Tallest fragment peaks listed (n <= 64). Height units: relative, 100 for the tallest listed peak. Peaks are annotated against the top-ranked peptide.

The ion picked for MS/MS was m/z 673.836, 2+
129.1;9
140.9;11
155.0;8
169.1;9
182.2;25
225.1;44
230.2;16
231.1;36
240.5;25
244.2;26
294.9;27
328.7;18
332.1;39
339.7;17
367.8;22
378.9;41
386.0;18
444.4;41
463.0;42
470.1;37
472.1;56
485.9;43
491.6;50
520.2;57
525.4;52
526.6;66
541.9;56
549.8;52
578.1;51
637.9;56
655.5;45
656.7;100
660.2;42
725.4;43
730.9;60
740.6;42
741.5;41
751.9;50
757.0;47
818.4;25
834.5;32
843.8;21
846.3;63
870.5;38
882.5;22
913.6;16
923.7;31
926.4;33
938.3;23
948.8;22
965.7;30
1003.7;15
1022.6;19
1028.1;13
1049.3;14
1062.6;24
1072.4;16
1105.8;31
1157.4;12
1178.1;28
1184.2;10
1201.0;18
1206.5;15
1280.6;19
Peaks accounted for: {"913.6": "y7", "169.1": "b2", "129.1": "y1-H2O"}
Match: APAGHRC[Trioxidation]AQFLK
Probability correct: 0.30
Neutral mass: 1345.657 Da

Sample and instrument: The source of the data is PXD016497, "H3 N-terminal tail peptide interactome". Source species: Xenopus laevis. Experimental condition: material: egg extract; extract: biotinylated H3.3 N-terminal tail peptide pull-down, streptavidin beads. Enzyme: trypsin. Acquisition details: instrument Orbitrap Fusion, fragmentation HCD. MS2 resolution: low (0.5 m/z tolerance).